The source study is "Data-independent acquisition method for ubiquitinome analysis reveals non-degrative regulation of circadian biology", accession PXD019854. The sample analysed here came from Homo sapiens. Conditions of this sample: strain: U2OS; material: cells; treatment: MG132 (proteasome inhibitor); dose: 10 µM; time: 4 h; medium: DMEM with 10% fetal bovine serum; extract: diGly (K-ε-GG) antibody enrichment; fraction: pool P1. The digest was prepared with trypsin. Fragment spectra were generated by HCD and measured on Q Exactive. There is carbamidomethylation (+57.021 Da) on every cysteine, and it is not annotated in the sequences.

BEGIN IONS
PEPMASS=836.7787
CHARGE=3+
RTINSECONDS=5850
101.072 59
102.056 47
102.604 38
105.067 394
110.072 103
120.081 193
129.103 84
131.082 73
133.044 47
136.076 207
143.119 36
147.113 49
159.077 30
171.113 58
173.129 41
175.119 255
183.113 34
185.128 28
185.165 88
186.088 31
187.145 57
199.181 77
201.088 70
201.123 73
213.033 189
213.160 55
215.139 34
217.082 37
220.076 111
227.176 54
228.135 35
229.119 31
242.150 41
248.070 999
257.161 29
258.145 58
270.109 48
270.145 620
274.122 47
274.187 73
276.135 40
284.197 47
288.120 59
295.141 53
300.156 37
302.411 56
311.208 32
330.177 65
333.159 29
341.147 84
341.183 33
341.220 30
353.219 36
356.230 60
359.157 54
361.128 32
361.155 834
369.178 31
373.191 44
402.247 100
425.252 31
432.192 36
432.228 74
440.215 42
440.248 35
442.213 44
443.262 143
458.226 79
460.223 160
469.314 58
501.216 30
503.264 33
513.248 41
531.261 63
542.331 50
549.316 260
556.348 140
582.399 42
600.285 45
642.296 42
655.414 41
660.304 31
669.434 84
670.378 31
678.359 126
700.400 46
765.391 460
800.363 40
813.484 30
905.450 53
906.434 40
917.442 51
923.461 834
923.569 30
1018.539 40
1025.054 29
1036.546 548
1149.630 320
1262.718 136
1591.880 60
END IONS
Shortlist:
1) SCLVAESAVSK(gg)LLLSASEFQVR 99%
PTMs: a diglycine remnant of ubiquitin on K11
Calculated monoisotopic mass: 2507.3054 Da
Error: +3.5 ppm
Source protein: Protein PRR14L (PRR14L, Q5THK1)
Position in protein: 1955-1976
Organism: Homo sapiens
Residues whose order the peaks leave open: S1-C2, S7-V9, S10-K11, S15-A16
Marked peaks:
175.119	y1
274.187	y2
402.247	y3
549.316	y4
678.359	y5
765.391	y6
923.461	y8
1036.546	y9
1149.630	y10
1262.718	y11
1591.880	y13
1025.054	y18 2+
248.070	b2
361.155	b3
460.223	b4
531.261	b5
660.304	b6
917.442	b9
257.161	y2-NH3
905.450	y8-H2O
906.434	y8-NH3
1018.539	y9-H2O
442.213	b4-H2O
513.248	b5-H2O
642.296	b6-H2O
800.363	b8-H2O
220.076	a2
333.159	a3
432.228	a4
503.264	a5
131.082	int. SA-CO
143.119	int. VA-CO
159.077	int. SA
171.113	int. VA
173.129	int. LS-CO
183.113	int. LS-H2O
185.165	int. LV-CO
199.181	int. LL-CO
201.088	int. AE
201.123	int. LS
213.160	int. LV
217.082	int. ES
227.176	int. LL
228.135	int. QV
258.145	int. SAV
270.109	int. AES-H2O
274.122	int. CL
276.135	int. FQ
284.197	int. LVA
288.120	int. AES
300.156	int. VAE
330.177	int. SK(gg)
356.230	int. K(gg)L
359.157	int. AESA
373.191	int. CLV
425.252	int. SK(gg)L-H2O
443.262	int. SK(gg)L
469.314	int. K(gg)LL
542.331	int. VSK(gg)L
556.348	int. SK(gg)LL
582.399	int. K(gg)LLL
101.072	Imm-Q
102.056	Imm-E
120.081	Imm-F
133.044	Imm-C(cam)